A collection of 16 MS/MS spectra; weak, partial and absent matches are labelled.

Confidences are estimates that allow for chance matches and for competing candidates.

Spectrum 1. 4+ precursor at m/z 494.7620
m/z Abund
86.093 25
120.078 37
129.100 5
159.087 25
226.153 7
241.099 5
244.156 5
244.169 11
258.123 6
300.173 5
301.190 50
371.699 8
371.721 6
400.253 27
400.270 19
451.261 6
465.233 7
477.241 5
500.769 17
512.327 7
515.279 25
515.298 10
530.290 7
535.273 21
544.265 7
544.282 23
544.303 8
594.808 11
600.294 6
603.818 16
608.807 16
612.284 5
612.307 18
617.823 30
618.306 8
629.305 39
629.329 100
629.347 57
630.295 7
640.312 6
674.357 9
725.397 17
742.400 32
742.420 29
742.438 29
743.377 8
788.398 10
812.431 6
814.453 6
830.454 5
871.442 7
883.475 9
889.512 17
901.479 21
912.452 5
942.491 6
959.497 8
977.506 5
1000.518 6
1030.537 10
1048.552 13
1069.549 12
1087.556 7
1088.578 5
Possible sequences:
1. KKEDELWASFLNDVGPK: confident, 99%
Explained peaks: 129.10: b(2)^2; 244.17: y(2); 258.12: internal WA; 300.17: internal LW; 301.19: y(3); 400.25: y(4); 465.23: b(7)^2; 500.77: b(8)^2; 515.28: y(5); 535.27: b(9)-18^2; 544.28: b(9)^2; 608.81: b(10)-18^2; 612.31: b(5)-18; 617.82: b(10)^2; 629.33: y(6); 674.36: b(11)^2; 725.40: b(6)-18; 742.40: y(7); 912.45: b(7)-17; 959.50: y(9)-17; 1000.52: b(8); 1030.54: y(10)-17; 1069.55: b(9)-18; 1087.56: b(9)

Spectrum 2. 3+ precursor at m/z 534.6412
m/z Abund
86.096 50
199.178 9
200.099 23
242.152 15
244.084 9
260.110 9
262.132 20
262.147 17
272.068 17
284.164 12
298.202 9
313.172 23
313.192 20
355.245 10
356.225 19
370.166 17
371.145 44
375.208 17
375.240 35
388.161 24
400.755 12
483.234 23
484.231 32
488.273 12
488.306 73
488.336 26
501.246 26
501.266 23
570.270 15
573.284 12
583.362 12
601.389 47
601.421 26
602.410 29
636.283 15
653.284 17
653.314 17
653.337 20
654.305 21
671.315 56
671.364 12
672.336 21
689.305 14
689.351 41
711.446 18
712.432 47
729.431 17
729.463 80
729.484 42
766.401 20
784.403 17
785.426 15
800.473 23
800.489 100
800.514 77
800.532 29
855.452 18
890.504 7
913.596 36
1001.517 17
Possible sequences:
1. QC[Carbamidomethyl]VLSTLAQLLLDK: probable, 90%
Explained peaks: 86.10: imm L/I; 242.15: internal QL; 272.07: b(2)-17; 356.23: y(6)-18^2; 371.15: b(3)-17; 388.16: b(3); 400.76: y(7)^2; 483.23: b(4)-18; 484.23: b(4)-17; 488.31: y(4); 501.25: b(4); 570.27: b(5)-18; 601.39: y(5); 671.32: b(6)-18; 711.45: y(6)-18; 712.43: y(6)-17; 729.46: y(6); 784.40: b(7)-18; 800.49: y(7); 855.45: b(8)-18; 1001.52: b(9)

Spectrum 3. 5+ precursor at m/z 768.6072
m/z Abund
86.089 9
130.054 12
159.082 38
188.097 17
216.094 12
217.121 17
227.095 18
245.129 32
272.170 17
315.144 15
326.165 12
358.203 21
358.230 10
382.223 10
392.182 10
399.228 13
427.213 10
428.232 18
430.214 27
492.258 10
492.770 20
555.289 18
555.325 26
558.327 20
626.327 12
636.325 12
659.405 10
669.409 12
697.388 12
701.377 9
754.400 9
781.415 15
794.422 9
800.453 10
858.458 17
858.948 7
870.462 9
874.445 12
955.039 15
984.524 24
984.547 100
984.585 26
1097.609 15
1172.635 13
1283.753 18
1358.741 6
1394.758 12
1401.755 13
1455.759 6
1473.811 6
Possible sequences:
1. NTPFLYDLVMTHALQWPSLTVQWLPEVTKPEGK: possible, 60%
Explained peaks: 216.09: b(2); 392.18: internal LYD; 428.23: internal LQW; 492.77: y(9)^2; 555.29: b(5)-18; 558.33: y(5); 697.39: y(12)-18^2; 870.46: y(8)-17; 955.04: y(17)^2; 984.55: y(9); 1097.61: y(10); 1394.76: y(12)-17

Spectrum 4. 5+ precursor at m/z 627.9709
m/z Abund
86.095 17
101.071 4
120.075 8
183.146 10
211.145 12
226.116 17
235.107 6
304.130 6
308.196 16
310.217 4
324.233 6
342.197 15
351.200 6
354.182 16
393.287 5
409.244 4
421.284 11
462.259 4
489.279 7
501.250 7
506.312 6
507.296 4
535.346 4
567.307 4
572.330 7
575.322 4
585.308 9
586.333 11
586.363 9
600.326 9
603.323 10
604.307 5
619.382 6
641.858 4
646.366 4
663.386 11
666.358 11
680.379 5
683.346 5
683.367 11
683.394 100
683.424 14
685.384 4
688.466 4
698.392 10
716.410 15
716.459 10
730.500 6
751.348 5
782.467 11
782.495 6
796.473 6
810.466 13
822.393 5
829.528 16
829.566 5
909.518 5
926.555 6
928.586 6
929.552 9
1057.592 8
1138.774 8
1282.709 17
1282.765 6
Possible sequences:
1. FSSAPLIPLPTPPIIPVLPQQFVPPTNVR: probable, 90%
Explained peaks: 86.10: imm L/I; 101.07: imm Q; 211.15: internal PL; 235.11: b(2); 304.13: b(3)-18; 310.22: internal IPV; 324.23: internal PLI; 342.20: y(6)^2; 354.18: internal PQQ; 421.28: internal PLIP; 489.28: y(4); 501.25: internal PQQF; 575.32: a(6); 585.31: b(6)-18; 586.33: y(5); 603.32: b(6); 641.86: y(11)^2; 663.39: internal PVLPQQ; 666.36: y(6)-17; 683.39: y(6); 698.39: y(12)^2; 716.41: b(7); 782.47: y(7); 796.47: y(14)^2; 909.52: y(16)^2; 926.56: b(9); 1057.59: y(9); 1282.71: y(11)

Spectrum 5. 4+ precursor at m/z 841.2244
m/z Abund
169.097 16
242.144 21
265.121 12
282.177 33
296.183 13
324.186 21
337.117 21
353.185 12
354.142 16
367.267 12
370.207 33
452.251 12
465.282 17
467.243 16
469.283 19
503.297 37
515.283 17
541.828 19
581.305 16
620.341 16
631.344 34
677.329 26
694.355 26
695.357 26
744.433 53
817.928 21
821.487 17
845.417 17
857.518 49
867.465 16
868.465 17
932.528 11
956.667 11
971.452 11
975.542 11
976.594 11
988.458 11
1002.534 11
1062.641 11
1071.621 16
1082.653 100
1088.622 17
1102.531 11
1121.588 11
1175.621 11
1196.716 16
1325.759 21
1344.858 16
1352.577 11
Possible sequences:
1. [Gln->pyro-Glu]-QVIQQNPALLPALLQQLGQENPQLLQQISR: probable, 90%
Explained peaks: 169.10: internal PA; 324.19: b(3); 452.25: b(4); 469.28: internal VIQQ; 503.30: y(4); 541.83: y(9)^2; 631.34: y(5); 677.33: b(6)-17; 694.36: b(6); 744.43: y(6); 845.42: b(8)-17; 857.52: y(7); 867.47: y(15)-18^2; 975.54: b(9); 1082.65: y(9); 1088.62: b(10); 1325.76: y(24)-18^2

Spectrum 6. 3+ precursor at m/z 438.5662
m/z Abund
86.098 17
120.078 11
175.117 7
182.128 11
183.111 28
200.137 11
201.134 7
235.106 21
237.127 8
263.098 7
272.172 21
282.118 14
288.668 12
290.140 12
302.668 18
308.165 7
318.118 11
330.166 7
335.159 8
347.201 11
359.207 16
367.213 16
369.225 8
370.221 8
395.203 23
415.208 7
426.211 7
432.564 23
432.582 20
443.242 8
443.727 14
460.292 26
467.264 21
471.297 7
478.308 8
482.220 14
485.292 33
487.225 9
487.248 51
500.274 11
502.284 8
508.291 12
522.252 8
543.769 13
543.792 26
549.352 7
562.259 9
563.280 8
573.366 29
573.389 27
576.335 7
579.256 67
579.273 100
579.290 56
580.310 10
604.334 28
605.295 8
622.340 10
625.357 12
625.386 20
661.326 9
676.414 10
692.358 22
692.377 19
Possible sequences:
1. QVLSGHLPFC[Carbamidomethyl]R: confident, 99%
Explained peaks: 86.10: imm L/I; 120.08: imm F; 175.12: y(1); 200.14: a(2); 290.14: y(4)^2; 302.67: b(6)-18^2; 318.12: y(2)-17; 359.21: b(7)-18^2; 395.20: internal LSGH; 415.21: y(6)^2; 432.56: parent-18^3; 443.73: y(7)^2; 467.26: b(5)-18; 482.22: y(3); 543.77: y(9)^2; 579.27: y(4); 605.30: b(6)-17; 622.34: b(6); 692.36: y(5)

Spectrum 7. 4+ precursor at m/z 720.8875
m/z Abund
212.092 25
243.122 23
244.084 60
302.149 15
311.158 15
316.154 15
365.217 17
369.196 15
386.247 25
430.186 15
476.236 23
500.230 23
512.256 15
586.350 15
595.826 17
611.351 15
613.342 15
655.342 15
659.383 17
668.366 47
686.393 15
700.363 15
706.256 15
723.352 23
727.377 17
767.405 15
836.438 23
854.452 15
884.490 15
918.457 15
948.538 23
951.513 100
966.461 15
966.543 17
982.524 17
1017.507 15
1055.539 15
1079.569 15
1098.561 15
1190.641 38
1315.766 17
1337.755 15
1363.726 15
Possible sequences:
1. DGALSPVELQSLFSVFPAAPWGPELPR: possible, 60%
Explained peaks: 595.83: y(11)^2; 611.35: y(5); 668.37: y(6); 836.44: y(7)-18; 854.45: y(7); 951.51: y(8); 1190.64: y(11)

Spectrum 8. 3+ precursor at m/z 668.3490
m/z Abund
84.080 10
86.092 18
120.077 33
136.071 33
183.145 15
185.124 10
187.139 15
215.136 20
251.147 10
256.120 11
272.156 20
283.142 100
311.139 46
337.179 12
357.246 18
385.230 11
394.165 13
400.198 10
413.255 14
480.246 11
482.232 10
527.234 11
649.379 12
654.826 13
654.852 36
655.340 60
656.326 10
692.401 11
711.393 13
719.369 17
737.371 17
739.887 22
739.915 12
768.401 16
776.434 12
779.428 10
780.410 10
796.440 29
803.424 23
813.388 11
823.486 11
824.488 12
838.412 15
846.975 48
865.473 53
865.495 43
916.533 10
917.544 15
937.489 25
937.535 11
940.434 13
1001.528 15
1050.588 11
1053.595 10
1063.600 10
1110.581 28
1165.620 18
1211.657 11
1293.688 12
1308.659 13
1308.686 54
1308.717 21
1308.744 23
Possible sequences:
1. YFTLGLPTGSTPLGC[Carbamidomethyl]YKK: probable, 90%
Explained peaks: 84.08: imm K-17; 283.14: a(2); 311.14: b(2); 654.83: y(12)^2; 739.89: y(14)^2; 768.40: y(6); 796.44: y(15)^2; 865.47: y(7); 1110.58: y(10); 1308.66: y(12)

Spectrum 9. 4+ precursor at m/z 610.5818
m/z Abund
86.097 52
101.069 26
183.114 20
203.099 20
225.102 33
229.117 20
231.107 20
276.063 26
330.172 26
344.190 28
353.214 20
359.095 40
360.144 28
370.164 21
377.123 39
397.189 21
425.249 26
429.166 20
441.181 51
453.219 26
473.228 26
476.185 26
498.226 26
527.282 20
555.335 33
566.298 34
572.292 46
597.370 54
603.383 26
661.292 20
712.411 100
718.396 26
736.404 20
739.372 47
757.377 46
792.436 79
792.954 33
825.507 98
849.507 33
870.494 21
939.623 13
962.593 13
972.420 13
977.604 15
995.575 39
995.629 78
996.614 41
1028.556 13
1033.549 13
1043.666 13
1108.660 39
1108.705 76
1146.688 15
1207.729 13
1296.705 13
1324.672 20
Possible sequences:
1. VETELQGVC[Carbamidomethyl]DTVLGLLDSHLIK: probable, 90%
Explained peaks: 86.10: imm L/I; 229.12: b(2); 330.17: b(3); 572.29: b(5); 597.37: y(5); 712.41: y(6); 739.37: b(7)-18; 757.38: b(7); 792.44: y(14)^2; 995.58: y(9); 1108.66: y(10); 1207.73: y(11)

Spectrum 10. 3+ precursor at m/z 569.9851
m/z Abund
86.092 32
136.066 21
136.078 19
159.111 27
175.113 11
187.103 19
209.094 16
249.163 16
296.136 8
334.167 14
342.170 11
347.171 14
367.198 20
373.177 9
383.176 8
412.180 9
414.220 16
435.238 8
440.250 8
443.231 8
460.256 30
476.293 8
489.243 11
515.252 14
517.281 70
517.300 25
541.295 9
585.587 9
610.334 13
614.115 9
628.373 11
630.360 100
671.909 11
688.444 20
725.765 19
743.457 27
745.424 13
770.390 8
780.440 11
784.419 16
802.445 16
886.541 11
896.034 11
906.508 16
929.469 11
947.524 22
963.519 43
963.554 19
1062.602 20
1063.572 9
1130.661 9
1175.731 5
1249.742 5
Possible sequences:
1. SVATSSIVGYILGLGDR: probable, 90%
Explained peaks: 136.08: imm Y; 159.11: a(2); 347.17: y(3); 443.23: y(4)-17; 460.26: y(4); 515.25: b(6)-18; 517.28: y(5); 630.36: y(6); 743.46: y(7); 745.42: b(8); 784.42: b(9)-18; 802.45: b(9); 906.51: y(8); 963.52: y(9); 1062.60: y(10)

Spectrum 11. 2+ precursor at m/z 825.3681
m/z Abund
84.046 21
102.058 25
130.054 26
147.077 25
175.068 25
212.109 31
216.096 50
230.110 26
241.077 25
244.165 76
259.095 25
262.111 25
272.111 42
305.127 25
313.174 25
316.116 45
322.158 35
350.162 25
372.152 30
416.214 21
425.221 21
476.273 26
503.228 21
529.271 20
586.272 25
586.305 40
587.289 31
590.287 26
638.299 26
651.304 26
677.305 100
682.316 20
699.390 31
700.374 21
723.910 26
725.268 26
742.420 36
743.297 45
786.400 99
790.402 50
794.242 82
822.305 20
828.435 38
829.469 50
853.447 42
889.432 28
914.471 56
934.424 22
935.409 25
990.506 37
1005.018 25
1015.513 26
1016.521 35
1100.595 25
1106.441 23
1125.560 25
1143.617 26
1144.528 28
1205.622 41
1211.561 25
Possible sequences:
1. [Acetyl]-SEGESQTVLSSGSDPK: probable, 90%
Explained peaks: 84.05: imm E-18; 244.17: y(2); 259.10: b(2); 316.12: b(3); 416.21: internal SQTV; 590.29: y(6); 677.31: y(7); 743.30: b(7)-18; 790.40: y(8); 990.51: y(10); 1205.62: y(12)

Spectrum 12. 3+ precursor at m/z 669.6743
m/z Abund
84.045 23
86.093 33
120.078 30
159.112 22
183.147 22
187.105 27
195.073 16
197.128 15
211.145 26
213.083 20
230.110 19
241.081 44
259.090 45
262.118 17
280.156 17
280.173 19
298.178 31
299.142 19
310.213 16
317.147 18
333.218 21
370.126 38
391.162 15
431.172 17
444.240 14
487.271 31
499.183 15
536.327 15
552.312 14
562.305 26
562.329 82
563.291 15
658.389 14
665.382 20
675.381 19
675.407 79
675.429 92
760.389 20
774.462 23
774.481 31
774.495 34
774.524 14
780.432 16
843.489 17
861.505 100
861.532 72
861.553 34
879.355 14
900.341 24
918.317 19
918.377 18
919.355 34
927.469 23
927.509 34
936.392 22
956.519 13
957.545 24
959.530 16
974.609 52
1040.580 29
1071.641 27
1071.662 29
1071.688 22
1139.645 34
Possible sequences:
1. EEEEFNTGPLSVLTQSVK: probable, 90%
Explained peaks: 84.05: imm E-18; 241.08: b(2)-18; 259.09: b(2); 298.18: internal PLS; 317.15: internal TQS; 333.22: y(3); 370.13: b(3)-18; 391.16: internal EFN; 444.24: y(4)-17; 536.33: y(10)^2; 562.33: y(5); 658.39: y(6)-17; 675.41: y(6); 774.48: y(7); 843.49: y(8)-18; 861.51: y(8); 879.36: b(7); 957.55: y(9)-17; 974.61: y(9); 1071.64: y(10)

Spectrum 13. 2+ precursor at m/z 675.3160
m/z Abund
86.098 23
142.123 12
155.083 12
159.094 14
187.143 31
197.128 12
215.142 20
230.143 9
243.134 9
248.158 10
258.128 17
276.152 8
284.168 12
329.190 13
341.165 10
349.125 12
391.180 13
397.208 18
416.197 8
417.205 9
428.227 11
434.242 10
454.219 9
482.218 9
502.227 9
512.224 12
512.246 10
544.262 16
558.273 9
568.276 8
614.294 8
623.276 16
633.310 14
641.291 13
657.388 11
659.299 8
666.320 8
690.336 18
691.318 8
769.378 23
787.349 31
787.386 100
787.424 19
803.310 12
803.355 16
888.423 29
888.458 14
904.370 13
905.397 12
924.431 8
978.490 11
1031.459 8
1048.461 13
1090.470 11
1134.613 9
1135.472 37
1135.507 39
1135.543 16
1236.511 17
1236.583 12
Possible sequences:
1. LTSC[Carbamidomethyl]TPGLEDEK: confident, 99%
Explained peaks: 86.10: imm L/I; 187.14: a(2); 197.13: b(2)-18; 215.14: b(2); 276.15: y(2); 391.18: y(3); 397.21: internal PGLE; 633.31: y(5); 666.32: parent-18^2; 690.34: y(6); 769.38: y(7)-18; 787.39: y(7); 888.42: y(8); 1048.46: y(9); 1135.51: y(10)

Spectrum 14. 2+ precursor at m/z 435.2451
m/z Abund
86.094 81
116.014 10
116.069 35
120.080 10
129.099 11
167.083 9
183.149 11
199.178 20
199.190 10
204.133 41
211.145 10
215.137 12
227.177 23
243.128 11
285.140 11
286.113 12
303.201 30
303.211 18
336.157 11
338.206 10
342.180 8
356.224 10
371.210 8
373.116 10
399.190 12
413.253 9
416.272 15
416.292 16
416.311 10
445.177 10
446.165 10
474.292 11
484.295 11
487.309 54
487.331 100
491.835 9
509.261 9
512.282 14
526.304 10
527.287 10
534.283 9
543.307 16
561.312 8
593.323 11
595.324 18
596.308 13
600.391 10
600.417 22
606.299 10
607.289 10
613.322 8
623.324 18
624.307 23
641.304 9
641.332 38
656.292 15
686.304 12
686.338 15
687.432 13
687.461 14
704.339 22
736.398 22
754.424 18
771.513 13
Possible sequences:
1. ELLGNNIP: probable, 90%
Explained peaks: 86.09: imm L/I; 116.07: y(1); 211.15: y(2)-18; 215.14: a(2); 338.21: b(3)-18; 342.18: internal NNI; 356.22: b(3); 527.29: b(5); 623.32: b(6)-18; 624.31: b(6)-17; 641.33: b(6); 736.40: b(7)-18; 754.42: b(7)

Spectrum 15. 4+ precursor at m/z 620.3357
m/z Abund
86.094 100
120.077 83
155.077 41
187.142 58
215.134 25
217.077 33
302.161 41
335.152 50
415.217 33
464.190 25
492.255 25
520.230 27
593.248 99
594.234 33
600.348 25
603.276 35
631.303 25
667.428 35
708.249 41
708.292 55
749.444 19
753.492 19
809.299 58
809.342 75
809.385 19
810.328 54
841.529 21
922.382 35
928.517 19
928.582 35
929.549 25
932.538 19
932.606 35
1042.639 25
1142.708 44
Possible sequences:
1. TLSLKPLLFEIPGFLTDEEC[Carbamidomethyl]R: probable, 90%
Explained peaks: 86.09: imm L/I; 120.08: imm F; 187.14: a(2); 215.13: b(2); 335.15: y(2); 464.19: y(3); 603.28: y(10)-18^2; 631.30: internal PGFLTD; 708.25: y(5); 753.49: b(7); 809.30: y(6); 922.38: y(7)

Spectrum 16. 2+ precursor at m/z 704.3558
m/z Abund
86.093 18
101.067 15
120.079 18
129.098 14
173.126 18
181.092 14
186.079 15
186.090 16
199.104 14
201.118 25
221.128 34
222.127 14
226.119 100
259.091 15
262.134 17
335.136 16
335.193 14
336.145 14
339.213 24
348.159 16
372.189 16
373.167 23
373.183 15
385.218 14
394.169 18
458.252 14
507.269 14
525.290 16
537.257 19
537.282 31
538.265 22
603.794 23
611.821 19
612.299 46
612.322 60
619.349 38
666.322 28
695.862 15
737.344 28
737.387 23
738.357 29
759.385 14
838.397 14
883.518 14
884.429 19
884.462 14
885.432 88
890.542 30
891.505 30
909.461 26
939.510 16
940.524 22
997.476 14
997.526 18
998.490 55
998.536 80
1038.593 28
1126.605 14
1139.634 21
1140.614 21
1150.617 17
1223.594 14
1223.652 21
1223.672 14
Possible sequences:
1. ANPQLFAEFQDK: probable, 90%
Explained peaks: 120.08: imm F; 186.09: b(2); 372.19: y(3)-18; 373.17: y(3)-17; 394.17: b(4)-17; 507.27: b(5)-17; 537.26: y(4); 611.82: y(10)^2; 666.32: y(5); 737.34: y(6); 884.43: y(7); 997.53: y(8)

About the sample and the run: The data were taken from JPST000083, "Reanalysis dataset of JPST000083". Origin (species): Homo sapiens. Deep proteome profiling of a human induced pluripotent stem cell line by single-shot LC-MS/MS on a two-meter monolithic silica C18 capillary column without prefractionation. there are no experimental groups. Proteolytic enzyme: trypsin. Instrument used: TripleTOF 5600.